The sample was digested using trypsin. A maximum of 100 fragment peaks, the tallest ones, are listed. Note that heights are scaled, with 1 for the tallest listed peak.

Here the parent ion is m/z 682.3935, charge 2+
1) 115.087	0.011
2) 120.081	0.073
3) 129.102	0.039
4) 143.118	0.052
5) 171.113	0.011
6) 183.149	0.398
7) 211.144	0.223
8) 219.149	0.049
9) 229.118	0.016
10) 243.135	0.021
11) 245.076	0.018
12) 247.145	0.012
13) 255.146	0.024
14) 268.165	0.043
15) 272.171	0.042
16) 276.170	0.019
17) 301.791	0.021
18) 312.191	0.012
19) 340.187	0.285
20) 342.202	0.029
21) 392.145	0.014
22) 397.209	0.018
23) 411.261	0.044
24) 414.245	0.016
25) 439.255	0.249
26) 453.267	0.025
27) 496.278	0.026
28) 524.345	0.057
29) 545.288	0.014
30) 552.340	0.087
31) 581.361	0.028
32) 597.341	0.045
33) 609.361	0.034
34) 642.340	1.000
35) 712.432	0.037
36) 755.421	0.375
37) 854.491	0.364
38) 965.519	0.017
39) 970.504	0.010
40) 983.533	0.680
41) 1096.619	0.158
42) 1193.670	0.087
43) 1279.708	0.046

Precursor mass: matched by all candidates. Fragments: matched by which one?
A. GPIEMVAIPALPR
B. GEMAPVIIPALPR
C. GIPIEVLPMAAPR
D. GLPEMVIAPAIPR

Candidate C, GIPIEVLPMAAPR. Totals of matched b and y ions: 4 for A, 1 for B, 13 for C and 7 for D.

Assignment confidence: near certain, 99%
Explained peaks:
m/z 143.118: a2
m/z 171.113: b2
m/z 183.149: internal IP-CO
m/z 211.144: internal IP
m/z 229.118: internal EV
m/z 243.135: internal IE
m/z 255.146: y2-NH3
m/z 268.165: b3
m/z 272.171: y2
m/z 340.187: internal PIE
m/z 342.202: internal IEV
m/z 414.245: y4
m/z 439.255: internal PIEV
m/z 453.267: internal IPIE
m/z 545.288: y5
m/z 552.340: internal PIEVL
m/z 581.361: a6
m/z 597.341: y11++
m/z 609.361: b6
m/z 642.340: y6
m/z 755.421: y7
m/z 854.491: y8
m/z 965.519: y9-H2O
m/z 983.533: y9
m/z 1096.619: y10
m/z 1193.670: y11